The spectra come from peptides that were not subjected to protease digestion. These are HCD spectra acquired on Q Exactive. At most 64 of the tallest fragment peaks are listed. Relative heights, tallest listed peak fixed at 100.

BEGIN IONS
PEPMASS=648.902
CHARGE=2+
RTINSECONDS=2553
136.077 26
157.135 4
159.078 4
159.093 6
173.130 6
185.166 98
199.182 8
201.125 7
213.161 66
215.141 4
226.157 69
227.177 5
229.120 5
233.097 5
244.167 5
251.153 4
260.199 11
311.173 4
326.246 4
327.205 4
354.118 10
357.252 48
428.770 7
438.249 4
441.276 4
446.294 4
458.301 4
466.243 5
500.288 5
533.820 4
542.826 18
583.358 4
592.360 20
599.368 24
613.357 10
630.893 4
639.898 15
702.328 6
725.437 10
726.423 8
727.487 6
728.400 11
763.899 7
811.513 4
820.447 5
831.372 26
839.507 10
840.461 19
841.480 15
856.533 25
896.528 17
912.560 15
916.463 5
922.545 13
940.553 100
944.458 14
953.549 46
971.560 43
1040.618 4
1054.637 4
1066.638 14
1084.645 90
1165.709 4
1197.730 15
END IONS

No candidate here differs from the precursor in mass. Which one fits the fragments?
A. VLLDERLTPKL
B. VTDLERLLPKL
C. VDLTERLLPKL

Final answer: A, VLLDERLTPKL. Matching b and y ions: 19 for A, 8 for B and 7 for C.

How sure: 0.99
Peak annotations: y2 at 260.199, y3 at 357.252, y4 at 458.301, y6 at 727.487, y7 at 856.533, y7^2 at 428.770, y8 at 971.560, y9 at 1084.645, y9^2 at 542.826, y10 at 1197.730, y10^2 at 599.368, b2 at 213.161, b3 at 326.246, b4 at 441.276, b6 at 726.423, b7 at 839.507, b8 at 940.553, b10 at 1165.709, b10^2 at 583.358, y8-H2O at 953.549, y9-H2O at 1066.638, y9-H2O^2 at 533.820, b8-H2O at 922.545, a2 at 185.166, a7 at 811.513, a8 at 912.560, parent-H2O^2 at 639.898, internal-LL-CO at 199.182, internal-LD-CO at 201.125, internal-LT at 215.141, internal-PK at 226.157, internal-LL at 227.177, internal-LD at 229.120, internal-TPK at 327.205, internal-ERLT at 500.288